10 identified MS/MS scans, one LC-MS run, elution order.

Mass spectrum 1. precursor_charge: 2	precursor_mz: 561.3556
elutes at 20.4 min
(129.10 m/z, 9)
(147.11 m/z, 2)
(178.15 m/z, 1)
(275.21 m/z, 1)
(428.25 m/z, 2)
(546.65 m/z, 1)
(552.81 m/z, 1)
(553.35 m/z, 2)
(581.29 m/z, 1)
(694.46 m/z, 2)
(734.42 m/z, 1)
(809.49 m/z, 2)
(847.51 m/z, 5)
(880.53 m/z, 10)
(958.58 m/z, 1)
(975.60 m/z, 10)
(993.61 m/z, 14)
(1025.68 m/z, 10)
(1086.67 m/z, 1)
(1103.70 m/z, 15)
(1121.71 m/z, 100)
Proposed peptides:
- KLADKYKKK (confidence 98%)
Calculated monoisotopic mass: 1120.6968 Da | Bond coverage: 6 of 8 | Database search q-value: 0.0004 | Stretches of unproven order: K5-K7
Fragment matches: 1121.71 p, 993.61 y_8, 880.53 y_7, 975.60 b_8, 129.10 y_1-H2O, 847.51 b_7, 694.46 y_5, 147.11 y_1, 428.25 b_4, 809.49 y_6, 275.21 y_2, 958.58 b_8-NH3

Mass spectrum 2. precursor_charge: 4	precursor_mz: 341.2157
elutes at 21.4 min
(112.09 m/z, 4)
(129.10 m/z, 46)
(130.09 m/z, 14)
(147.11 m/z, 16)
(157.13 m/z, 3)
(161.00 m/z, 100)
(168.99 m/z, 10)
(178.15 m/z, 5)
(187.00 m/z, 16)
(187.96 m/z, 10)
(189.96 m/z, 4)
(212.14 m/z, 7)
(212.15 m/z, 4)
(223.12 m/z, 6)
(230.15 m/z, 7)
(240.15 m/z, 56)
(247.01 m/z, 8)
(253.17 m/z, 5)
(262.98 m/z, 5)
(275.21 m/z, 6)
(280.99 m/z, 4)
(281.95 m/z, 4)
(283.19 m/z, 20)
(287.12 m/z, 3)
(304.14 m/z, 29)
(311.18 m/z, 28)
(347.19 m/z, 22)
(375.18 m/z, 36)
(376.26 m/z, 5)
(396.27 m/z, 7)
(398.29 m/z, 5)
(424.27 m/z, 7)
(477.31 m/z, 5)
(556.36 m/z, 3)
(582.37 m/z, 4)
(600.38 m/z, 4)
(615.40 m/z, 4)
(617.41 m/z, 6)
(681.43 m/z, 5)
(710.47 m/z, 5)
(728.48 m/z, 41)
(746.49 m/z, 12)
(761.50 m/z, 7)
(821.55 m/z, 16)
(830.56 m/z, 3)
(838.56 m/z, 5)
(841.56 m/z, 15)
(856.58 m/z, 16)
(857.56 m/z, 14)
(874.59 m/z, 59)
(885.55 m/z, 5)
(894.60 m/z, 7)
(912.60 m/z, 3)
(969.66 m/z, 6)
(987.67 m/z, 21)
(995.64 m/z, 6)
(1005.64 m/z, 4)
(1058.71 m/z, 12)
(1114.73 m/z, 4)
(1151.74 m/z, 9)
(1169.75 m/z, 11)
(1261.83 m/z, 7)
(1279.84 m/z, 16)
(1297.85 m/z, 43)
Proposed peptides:
- RM(ox)ALIRKTTKK (confidence 99%)
Calculated monoisotopic mass: 1360.8337 Da | Bond coverage: 8 of 10 | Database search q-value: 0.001 | Stretches of unproven order: R1-M2, R6-K7
Fragment matches: 874.59 y_7, 240.15 b_2-CH4SO, 129.10 y_1-H2O, 375.18 b_3, 304.14 b_2, 311.18 b_3-CH4SO, 347.19 a_3, 987.67 y_8, 856.58 y_7-H2O, 147.11 y_1, 821.55 b_7-CH4SO, 130.09 y_1-NH3, 857.56 y_7-NH3, 1058.71 y_9, 1151.74 b_10-CH4SO, 424.27 b_4-CH4SO, 761.50 y_6, 230.15 y_4-H2O++, 969.66 y_8-H2O, 275.21 y_2, 398.29 internal IRK, 477.31 y_4, 681.43 p++, 885.55 b_7, 376.26 y_3, 112.09 immonium R-NH3, 287.12 b_2-NH3

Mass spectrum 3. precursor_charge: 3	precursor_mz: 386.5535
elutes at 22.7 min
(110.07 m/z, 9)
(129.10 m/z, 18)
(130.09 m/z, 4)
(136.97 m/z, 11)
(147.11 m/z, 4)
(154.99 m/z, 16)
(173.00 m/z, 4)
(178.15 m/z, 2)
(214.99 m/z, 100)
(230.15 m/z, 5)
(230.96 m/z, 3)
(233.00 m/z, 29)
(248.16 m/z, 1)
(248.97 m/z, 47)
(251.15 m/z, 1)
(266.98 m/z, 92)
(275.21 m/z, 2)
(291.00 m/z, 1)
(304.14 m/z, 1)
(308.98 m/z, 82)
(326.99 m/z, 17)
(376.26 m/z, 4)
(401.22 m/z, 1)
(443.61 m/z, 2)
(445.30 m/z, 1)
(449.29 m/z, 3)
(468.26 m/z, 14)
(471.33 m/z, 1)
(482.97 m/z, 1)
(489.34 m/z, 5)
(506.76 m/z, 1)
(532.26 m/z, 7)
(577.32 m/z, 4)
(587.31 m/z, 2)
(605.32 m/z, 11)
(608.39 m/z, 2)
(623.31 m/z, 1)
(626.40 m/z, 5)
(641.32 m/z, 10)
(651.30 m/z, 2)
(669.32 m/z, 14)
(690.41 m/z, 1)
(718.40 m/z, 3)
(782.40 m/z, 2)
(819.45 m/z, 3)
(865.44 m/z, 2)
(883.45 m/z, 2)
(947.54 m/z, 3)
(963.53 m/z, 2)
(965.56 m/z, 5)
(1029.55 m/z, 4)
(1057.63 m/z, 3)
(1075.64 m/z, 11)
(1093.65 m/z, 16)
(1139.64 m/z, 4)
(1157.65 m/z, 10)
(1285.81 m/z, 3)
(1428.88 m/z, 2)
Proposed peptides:
- RM(ox)LDHLTKK (confidence 90%)
Calculated monoisotopic mass: 1156.6387 Da | Bond coverage: 6 of 8 | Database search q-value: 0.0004 | Stretches of unproven order: R1-M2, L3-D4
Fragment matches: 129.10 y_1-H2O, 468.26 b_4-CH4SO, 669.32 b_5, 605.32 b_5-CH4SO, 1157.65 p, 641.32 a_5, 110.07 immonium H, 532.26 b_4, 489.34 y_4, 626.40 y_5, 376.26 y_3, 147.11 y_1, 130.09 y_1-NH3, 718.40 b_6-CH4SO, 947.54 b_8-CH4SO, 819.45 b_7-CH4SO, 865.44 b_7-H2O, 275.21 y_2, 782.40 b_6, 883.45 b_7, 651.30 b_5-H2O, 608.39 y_5-H2O, 471.33 y_4-H2O, 304.14 b_2

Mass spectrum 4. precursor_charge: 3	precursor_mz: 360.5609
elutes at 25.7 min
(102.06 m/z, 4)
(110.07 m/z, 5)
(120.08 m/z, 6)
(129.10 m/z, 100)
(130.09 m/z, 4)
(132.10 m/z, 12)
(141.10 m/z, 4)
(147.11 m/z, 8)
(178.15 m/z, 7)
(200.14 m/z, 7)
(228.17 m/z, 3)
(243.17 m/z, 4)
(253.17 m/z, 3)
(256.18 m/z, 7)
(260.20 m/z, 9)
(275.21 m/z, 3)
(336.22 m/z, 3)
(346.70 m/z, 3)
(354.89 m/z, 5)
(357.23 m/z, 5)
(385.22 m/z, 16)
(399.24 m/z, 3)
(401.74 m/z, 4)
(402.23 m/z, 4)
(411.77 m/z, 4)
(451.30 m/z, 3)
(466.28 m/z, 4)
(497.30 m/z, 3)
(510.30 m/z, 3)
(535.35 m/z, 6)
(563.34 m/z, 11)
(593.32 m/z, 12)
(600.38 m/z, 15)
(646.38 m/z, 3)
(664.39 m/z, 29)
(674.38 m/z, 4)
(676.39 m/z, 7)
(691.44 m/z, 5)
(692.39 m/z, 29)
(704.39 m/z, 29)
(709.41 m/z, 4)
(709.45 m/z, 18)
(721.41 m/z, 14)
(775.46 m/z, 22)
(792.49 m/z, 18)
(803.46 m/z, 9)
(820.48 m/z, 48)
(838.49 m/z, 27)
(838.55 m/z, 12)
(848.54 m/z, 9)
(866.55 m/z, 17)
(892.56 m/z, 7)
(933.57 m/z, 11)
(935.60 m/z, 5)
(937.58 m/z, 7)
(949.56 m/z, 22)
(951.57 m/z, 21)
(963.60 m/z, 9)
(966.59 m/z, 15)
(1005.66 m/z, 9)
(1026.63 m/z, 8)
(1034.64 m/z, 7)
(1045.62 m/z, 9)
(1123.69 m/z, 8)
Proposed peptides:
- KELRHGVKI (confidence 99%)
Calculated monoisotopic mass: 1078.6611 Da | Bond coverage: 7 of 8 | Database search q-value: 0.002 | Stretches of unproven order: R4-H5
Fragment matches: 820.48 b_7, 704.39 b_6-NH3, 664.39 b_5, 951.57 y_8, 709.45 y_6, 792.49 a_7, 721.41 b_6, 132.10 y_1, 933.57 y_8-H2O, 803.46 b_7-NH3, 260.20 y_2, 110.07 immonium H, 354.89 p-NH3+++, 402.23 b_7-NH3++, 243.17 y_2-NH3, 466.28 b_8-NH3++, 401.74 b_7-H2O++, 411.77 y_7++, 102.06 immonium E, 646.38 b_5-H2O, 399.24 internal ELR, 510.30 b_4-NH3

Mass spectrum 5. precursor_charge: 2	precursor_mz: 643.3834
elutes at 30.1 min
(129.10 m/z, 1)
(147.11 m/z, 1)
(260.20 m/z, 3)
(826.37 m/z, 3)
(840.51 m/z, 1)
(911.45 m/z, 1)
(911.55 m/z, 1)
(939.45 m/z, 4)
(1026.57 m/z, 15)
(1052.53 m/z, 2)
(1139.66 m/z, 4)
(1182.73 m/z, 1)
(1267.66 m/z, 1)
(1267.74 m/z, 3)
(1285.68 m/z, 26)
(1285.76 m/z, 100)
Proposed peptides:
- RVKVSQAAADLK (confidence 90%)
Calculated monoisotopic mass: 1284.7514 Da | Bond coverage: 4 of 11 | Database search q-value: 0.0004 | Stretches of unproven order: R1-A8
Fragment matches: 1285.76 p, 1026.57 b_10, 1139.66 b_11, 260.20 y_2, 911.55 b_9, 129.10 y_1-H2O, 840.51 b_8, 147.11 y_1

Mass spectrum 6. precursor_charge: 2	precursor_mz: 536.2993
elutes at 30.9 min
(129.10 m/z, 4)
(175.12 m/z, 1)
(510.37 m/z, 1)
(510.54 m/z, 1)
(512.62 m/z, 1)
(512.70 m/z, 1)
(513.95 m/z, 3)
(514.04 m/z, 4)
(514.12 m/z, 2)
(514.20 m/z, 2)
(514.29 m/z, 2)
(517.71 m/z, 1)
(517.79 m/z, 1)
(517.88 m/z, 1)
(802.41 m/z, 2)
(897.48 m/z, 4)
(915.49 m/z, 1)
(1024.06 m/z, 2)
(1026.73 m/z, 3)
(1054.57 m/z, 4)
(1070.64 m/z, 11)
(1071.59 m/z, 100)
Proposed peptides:
- RLPSNTLDR (confidence 90%)
Calculated monoisotopic mass: 1070.5833 Da | Bond coverage: 3 of 8 | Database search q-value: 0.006 | Stretches of unproven order: P3-D8
Fragment matches: 1071.59 p, 897.48 b_8, 802.41 y_7, 175.12 y_1, 915.49 y_8

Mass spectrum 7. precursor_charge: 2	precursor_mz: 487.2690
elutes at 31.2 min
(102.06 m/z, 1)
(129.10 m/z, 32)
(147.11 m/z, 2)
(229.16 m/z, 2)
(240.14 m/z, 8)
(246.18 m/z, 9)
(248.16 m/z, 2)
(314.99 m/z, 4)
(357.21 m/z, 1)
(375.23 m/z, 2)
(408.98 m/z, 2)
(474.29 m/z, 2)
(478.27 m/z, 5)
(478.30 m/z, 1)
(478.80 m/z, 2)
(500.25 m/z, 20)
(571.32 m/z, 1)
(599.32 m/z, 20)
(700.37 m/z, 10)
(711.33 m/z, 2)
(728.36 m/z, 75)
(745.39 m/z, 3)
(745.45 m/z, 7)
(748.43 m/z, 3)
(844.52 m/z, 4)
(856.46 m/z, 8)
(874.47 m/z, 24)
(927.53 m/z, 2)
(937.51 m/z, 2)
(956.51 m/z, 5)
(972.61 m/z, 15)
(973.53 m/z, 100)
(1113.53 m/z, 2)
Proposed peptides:
- REVDVEKV (confidence 99%)
Calculated monoisotopic mass: 972.5240 Da | Bond coverage: 4 of 7 | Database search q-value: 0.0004 | Stretches of unproven order: R1-D4
Fragment matches: 973.53 p, 728.36 b_6, 500.25 b_4, 599.32 b_5, 700.37 a_6, 246.18 y_2, 856.46 b_7, 478.27 p-H2O++, 474.29 y_4, 711.33 b_6-NH3, 229.16 y_2-NH3, 375.23 y_3, 102.06 immonium E, 357.21 y_3-H2O, 571.32 a_5

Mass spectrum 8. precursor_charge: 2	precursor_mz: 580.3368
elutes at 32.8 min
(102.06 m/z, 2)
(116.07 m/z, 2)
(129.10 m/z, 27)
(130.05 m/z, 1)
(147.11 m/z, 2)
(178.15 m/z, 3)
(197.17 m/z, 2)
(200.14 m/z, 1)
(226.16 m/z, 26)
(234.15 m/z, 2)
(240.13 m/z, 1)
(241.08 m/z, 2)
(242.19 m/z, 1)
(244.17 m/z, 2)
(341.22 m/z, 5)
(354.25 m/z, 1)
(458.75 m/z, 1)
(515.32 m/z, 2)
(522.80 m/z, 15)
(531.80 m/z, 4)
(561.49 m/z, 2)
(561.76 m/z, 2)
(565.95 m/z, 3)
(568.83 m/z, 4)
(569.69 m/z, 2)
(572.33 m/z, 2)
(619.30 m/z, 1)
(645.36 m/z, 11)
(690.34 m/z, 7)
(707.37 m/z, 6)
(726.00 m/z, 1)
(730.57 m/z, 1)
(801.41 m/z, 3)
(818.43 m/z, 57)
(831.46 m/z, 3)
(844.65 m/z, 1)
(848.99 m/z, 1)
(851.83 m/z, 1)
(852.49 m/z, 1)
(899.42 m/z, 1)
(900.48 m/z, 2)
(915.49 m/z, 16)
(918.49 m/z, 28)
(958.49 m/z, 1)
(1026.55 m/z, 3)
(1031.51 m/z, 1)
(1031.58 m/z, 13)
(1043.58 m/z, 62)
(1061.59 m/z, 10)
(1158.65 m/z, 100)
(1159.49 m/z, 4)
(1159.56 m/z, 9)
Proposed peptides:
- KISSVPNSLSK (confidence 90%)
Calculated monoisotopic mass: 1158.6608 Da | Bond coverage: 6 of 10 | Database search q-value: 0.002 | Stretches of unproven order: S4-V5, P6-L9
Fragment matches: 918.49 y_9, 129.10 y_1-H2O, 1031.58 y_10, 645.36 y_6, 831.46 y_8, 900.48 y_9-H2O, 147.11 y_1, 234.15 y_2, 515.32 b_5, 242.19 b_2
Likely also present: REFWAKPKP (2+), giving 116.07 y_1, 244.17 y_2, 341.22 y_3, 619.30 b_4, 690.34 b_5, 818.43 b_6, 915.49 b_7, 1043.58 b_8

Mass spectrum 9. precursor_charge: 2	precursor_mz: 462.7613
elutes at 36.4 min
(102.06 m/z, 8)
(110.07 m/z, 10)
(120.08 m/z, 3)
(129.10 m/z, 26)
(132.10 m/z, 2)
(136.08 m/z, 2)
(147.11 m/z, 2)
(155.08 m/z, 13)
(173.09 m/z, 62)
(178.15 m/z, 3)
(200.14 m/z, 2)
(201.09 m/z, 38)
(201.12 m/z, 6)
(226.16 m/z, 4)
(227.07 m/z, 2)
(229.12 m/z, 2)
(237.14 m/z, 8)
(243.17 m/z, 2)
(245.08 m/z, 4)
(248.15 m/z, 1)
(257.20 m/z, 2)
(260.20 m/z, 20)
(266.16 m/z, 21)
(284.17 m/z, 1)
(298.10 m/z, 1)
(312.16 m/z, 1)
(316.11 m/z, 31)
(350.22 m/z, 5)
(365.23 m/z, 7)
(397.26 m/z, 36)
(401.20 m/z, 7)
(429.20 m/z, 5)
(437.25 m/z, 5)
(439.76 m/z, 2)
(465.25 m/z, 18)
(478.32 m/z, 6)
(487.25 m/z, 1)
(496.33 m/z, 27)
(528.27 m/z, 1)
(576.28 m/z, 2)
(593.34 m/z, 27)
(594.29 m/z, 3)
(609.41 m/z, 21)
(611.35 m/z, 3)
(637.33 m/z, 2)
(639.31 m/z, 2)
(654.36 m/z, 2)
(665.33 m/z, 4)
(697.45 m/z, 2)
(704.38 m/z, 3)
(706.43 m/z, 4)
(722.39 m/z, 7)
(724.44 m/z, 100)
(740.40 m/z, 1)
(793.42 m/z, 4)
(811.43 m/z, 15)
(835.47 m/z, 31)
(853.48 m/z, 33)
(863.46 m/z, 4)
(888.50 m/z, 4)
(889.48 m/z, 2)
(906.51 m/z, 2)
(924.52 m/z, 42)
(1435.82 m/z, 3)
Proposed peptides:
- AEDIVHKI (confidence 99%)
Calculated monoisotopic mass: 923.5076 Da | Bond coverage: 7 of 7 | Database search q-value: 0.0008 | Stretches of unproven order: none
Fragment matches: 724.44 y_6, 173.09 a_2, 924.52 p, 201.09 b_2, 397.26 y_3, 853.48 y_7, 316.11 b_3, 835.47 y_7-H2O, 496.33 y_4, 609.41 y_5, 266.16 internal HK, 260.20 y_2, 465.25 internal DIVH, 110.07 immonium H, 237.14 internal VH, 102.06 immonium E, 365.23 internal VHK, 401.20 a_4, 201.12 internal DI-CO, 478.32 y_4-H2O, 429.20 b_4, 350.22 internal IVH, 793.42 b_7, 665.33 b_6, 706.43 y_6-H2O, 245.08 internal ED, 637.33 a_6, 229.12 internal DI, 132.10 y_1, 243.17 y_2-NH3, 227.07 internal ED-H2O, 298.10 b_3-H2O, 528.27 b_5

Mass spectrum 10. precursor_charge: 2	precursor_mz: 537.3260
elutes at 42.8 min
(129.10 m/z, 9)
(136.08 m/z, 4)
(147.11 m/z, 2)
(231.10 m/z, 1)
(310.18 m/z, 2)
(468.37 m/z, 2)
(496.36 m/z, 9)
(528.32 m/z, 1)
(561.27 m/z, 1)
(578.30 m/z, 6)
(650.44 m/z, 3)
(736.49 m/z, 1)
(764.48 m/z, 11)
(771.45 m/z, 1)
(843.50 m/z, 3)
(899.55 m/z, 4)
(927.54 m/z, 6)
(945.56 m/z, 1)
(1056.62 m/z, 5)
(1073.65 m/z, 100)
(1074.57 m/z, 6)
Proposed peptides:
- RLLIPGNYK (confidence 99%)
Calculated monoisotopic mass: 1072.6393 Da | Bond coverage: 4 of 8 | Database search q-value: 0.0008 | Stretches of unproven order: R1-I4, P5-G6
Fragment matches: 1073.65 p, 764.48 b_7, 496.36 b_4, 129.10 y_1-H2O, 578.30 y_5, 927.54 b_8, 899.55 a_8, 136.08 immonium Y, 650.44 b_6, 310.18 y_2, 147.11 y_1, 468.37 a_4, 561.27 y_5-NH3, 528.32 p-H2O++, 736.49 a_7

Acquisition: Taxon: Homo sapiens. Immunopeptidomics of the human ECN90 beta-cell line, resting or exposed to interferon-alpha, to see how the cytokine changes the HLA class I peptide repertoire. Only interferon-alpha-treated runs are present in this subset, with biological replicates split into odd and even HPLC fractions. Sample preparation did not include digestion with a protease. Spectra from Q Exactive HF.